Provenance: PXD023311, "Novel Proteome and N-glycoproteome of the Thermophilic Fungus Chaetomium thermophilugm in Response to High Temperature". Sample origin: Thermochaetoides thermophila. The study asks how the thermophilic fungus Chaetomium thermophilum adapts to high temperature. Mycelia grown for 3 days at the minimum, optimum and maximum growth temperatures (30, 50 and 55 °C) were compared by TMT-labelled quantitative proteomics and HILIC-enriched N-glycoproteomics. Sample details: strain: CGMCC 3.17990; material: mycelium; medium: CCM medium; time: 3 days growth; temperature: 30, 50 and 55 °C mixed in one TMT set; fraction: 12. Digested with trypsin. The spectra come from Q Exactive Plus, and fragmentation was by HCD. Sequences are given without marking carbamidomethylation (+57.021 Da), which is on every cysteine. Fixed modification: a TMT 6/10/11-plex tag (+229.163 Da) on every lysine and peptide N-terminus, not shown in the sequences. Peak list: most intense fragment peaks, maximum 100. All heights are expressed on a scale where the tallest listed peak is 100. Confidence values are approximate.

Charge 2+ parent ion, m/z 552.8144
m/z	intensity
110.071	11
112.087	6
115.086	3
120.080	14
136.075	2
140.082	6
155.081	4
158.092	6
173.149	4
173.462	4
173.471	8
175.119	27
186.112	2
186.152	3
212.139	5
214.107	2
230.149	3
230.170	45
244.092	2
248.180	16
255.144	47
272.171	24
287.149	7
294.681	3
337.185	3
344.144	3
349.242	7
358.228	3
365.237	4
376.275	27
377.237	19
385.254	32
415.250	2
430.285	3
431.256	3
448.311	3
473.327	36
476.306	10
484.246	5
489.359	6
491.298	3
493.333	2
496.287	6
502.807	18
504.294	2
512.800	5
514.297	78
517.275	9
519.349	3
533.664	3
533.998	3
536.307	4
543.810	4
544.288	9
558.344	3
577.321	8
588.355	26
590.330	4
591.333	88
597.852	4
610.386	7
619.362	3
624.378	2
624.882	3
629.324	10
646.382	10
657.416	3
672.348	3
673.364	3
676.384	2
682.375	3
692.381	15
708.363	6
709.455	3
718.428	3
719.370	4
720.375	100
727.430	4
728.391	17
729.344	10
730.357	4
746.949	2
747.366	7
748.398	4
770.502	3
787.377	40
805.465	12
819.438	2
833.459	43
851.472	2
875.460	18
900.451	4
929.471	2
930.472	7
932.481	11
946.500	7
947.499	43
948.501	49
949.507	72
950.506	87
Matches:
1. FVDEIPR	secure
Modifications: only the fixed ones | Elemental formula: C48[13C]4H82N11[15N]O14 | Calculated mass: 1103.6178 Da | Matched intensity: 46% | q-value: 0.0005 | From protein: Uncharacterized protein (CTHT_0052510, G0SDP5) | Species: Chaetomium thermophilum | Neutral mass: 1103.614 Da
Ion assignments:
112.09  Imm-R-NH3
120.08  Imm-F
158.09  y1-NH3
175.12  y1
230.17  whole tag
255.14  y2-NH3
272.17  y2
344.14  int VDE
349.24  a1
377.24  b1
385.25  y3
448.31  a2
476.31  b2
496.29  y4-H2O
514.30  y4
543.81  p-H2O++
591.33  b3
629.32  y5
692.38  a4
720.38  b4
728.39  y6
805.47  a5
833.46  b5